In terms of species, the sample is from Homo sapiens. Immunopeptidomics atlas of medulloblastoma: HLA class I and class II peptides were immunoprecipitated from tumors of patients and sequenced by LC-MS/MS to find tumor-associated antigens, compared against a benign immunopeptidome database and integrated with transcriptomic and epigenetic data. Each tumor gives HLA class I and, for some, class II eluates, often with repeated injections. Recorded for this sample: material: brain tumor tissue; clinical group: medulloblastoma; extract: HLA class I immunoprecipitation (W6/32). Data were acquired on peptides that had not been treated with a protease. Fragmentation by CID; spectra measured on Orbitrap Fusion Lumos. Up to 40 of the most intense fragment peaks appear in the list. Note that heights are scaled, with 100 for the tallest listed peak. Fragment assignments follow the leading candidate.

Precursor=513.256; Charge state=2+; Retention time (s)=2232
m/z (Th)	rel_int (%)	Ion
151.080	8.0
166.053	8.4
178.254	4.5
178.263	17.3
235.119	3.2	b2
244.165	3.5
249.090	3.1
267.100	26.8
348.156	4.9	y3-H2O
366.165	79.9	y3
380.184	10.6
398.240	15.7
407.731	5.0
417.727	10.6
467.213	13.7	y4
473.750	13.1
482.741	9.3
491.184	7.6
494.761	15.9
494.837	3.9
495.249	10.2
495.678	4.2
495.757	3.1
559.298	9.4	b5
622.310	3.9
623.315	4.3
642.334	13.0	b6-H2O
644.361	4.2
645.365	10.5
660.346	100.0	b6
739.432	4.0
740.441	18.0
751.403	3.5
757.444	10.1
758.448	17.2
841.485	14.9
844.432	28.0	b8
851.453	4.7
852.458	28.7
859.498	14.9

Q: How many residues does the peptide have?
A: The peptide is 9 residues long.

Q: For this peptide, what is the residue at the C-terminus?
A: Y, that is, tyrosine.

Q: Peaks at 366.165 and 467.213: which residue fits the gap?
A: Measured gap 101.048 versus residue mass 101.048: a match to threonine (T).

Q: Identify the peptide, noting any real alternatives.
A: HPQPVTPSY, 0.99
Further peaks fit a co-eluting peptide: TATKIEITM(ox) (2+, m/z 512.27): 166.053 y1; 267.100 y2; 380.184 y3; 622.310 y5; 644.361 b6; 757.444 b7; 851.453 y7